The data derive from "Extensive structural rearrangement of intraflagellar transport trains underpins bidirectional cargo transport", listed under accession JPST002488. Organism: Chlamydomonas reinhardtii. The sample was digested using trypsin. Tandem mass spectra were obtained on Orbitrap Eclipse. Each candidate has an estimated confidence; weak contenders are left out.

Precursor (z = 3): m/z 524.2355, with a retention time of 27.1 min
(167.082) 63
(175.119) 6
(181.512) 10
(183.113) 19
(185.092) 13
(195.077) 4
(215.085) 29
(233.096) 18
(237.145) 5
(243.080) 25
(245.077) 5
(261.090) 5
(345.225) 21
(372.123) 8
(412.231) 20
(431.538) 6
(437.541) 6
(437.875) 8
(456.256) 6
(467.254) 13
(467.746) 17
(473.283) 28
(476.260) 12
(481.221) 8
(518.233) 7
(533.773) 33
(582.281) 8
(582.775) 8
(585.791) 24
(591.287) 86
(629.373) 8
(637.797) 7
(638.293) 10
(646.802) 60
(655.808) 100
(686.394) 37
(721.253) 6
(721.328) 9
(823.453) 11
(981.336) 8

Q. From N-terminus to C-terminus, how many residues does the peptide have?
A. 14 amino acid residues.

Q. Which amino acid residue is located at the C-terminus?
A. Arginine [R].

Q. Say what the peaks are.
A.
175.119 y1
233.096 a2
237.145 y4^2
243.080 b2-H2O
245.077 int(ED)
261.090 b2
345.225 y3
372.123 b3-H2O
412.231 y8^2
437.541 y12^3
437.875 y12^3 isotope
456.256 y4-NH3
467.746 y9-NH3^2
473.283 y4
476.260 y9^2
481.221 y13^3
518.233 precursor-H2O^3
533.773 y10^2
582.281 y11-H2O^2
582.775 y11-NH3^2
591.287 y11^2
629.373 y6
646.802 y12-H2O^2
655.808 y12^2
686.394 y7
721.328 y13^2
823.453 y8
981.336 b9-H2O

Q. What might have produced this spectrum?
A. EMEDDQHGGVQGLR [secure]